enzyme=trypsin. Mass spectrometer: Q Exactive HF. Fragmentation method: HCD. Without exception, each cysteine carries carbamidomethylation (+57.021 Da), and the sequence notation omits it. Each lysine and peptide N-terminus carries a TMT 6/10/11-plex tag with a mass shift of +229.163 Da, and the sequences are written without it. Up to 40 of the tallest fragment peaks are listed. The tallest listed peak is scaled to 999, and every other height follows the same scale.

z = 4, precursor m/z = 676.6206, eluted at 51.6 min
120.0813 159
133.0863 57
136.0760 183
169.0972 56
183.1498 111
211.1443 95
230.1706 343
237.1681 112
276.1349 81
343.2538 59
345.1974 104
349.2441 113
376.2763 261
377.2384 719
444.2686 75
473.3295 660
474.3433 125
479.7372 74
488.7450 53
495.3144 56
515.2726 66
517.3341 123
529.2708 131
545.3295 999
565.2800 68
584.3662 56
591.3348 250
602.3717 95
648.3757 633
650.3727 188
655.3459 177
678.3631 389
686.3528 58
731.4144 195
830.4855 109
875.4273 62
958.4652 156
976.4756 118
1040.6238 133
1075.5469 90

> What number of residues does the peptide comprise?
Its length is 20 residues.

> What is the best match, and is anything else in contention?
{"PPACYGTVLAEFQPLVEEPK": "near certain, 99%"}

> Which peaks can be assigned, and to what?
473.3295 [y2]; 230.1706 [cleaved tag]; 376.2763 [y1]; 731.4144 [y4]; 136.0760 [Imm-Y]; 655.3459 [b4]; 120.0813 [Imm-F]; 958.4652 [b7-H2O]; 1040.6238 [y7]; 976.4756 [b7]; 237.1681 [y2++]; 830.4855 [y5]; 602.3717 [y3]; 1075.5469 [b8]; 875.4273 [b6]; 584.3662 [y3-H2O]; 495.3144 [b3]

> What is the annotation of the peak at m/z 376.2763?
The identity of the m/z 376.2763 peak is y1: the last residue (K), charge 1+.

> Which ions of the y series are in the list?
y1, y2, y3, y4, y5 and y7.

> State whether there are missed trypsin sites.
Zero missed sites.